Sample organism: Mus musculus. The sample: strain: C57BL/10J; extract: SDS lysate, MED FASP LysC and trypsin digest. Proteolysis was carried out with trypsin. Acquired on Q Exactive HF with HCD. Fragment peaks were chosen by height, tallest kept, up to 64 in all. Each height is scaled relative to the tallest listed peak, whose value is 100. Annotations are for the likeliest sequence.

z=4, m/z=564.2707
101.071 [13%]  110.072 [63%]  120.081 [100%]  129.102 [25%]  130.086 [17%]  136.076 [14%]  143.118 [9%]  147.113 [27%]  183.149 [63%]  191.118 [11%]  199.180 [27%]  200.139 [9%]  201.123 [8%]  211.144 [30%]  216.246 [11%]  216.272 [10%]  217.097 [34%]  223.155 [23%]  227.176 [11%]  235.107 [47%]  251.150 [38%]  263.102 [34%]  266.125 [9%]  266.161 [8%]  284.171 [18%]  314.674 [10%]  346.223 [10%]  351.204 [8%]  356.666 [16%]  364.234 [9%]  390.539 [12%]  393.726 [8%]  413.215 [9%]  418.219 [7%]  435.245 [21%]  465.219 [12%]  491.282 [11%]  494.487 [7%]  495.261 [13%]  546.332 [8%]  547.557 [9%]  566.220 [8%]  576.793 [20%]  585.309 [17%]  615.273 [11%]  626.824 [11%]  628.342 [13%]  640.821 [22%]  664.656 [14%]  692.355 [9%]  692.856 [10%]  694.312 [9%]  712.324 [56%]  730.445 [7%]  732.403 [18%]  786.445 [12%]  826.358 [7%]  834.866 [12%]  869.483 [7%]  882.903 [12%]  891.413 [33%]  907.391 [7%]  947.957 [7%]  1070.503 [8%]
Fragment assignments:
- 147.113: y1
- 284.171: y2
- 413.215: y3
- 615.273: y5
- 712.324: y6
- 356.666: y6++
- 834.866: y14++
- 891.413: y15++
- 947.957: y16++
- 664.656: y17+++
- 263.102: b2
- 129.102: y1-H2O
- 130.086: y1-NH3
- 266.161: y2-H2O
- 694.312: y6-H2O
- 826.358: y14-NH3++
- 882.903: y15-NH3++
- 235.107: a2
- 183.149: int(PI-CO)
- 199.180: int(II-CO)
- 211.144: int(PI)
- 227.176: int(II)
- 566.220: int(PSDEH)
- 101.071: imm(Q)
- 110.072: imm(H)
- 120.081: imm(F)
- 136.076: imm(Y)
Leading candidate: FDPIIEERHGGYQPSDEHK 99%
PTMs: none | Error: +3.8 ppm | Share of listed intensity explained: 59% | Cleavages seen: 9 of 18 | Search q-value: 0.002 | Protein match: Creatine kinase B-type (Ckb, Q04447) | Protein positions: 89-107 | Organism: Mus musculus | Measured neutral mass: 2253.054 Da